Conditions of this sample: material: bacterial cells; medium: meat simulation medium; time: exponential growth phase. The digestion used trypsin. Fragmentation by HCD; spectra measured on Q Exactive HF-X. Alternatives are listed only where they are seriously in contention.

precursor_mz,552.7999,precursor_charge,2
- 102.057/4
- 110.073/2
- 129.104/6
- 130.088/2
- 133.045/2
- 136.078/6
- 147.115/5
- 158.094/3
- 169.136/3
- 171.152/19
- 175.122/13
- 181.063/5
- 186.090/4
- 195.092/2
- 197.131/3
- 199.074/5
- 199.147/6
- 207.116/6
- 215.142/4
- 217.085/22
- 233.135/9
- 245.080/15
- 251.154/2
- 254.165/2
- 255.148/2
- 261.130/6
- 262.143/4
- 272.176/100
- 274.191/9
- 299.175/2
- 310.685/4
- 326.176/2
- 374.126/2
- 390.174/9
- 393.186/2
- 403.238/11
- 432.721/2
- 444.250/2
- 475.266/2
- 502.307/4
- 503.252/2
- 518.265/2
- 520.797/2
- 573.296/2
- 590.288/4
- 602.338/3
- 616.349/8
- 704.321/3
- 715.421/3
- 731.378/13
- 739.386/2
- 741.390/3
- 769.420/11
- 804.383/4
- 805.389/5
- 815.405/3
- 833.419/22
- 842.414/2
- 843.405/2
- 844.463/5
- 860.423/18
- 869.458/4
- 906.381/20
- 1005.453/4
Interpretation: M[Oxidation]IEISKDPR
ID confidence: 99%
Modified residues: oxidation on M1; Monoisotopic mass: 1103.5645 Da; Mass error: +18.8 ppm; Matched intensity: 46%; Cleavages seen: 6 of 8; Observed mass: 1103.585 Da
Annotated peaks: 102.06 is immonium E, 158.09 is y1-NH3, 175.12 is y1, 197.13 is b2-CH4SO, 233.14 is a2, 254.17 is y2-H2O, 255.15 is y2-NH3, 261.13 is b2, 272.18 is y2, 326.18 is b3-CH4SO, 390.17 is b3, 444.25 is int ISKD, 475.27 is a4, 503.25 is b4, 520.80 is p-CH4SO(2+), 590.29 is b5, 602.34 is y5, 715.42 is y6, 769.42 is b7-CH4SO, 815.41 is b7-H2O, 833.42 is b7, 844.46 is y7
Likely also present: DEEDNVEVR/2 at m/z 552.75, with 245.08 is b2, 274.19 is y2, 374.13 is b3, 403.24 is y3, 502.31 is y4, 616.35 is y5, 731.38 is y6, 860.42 is y7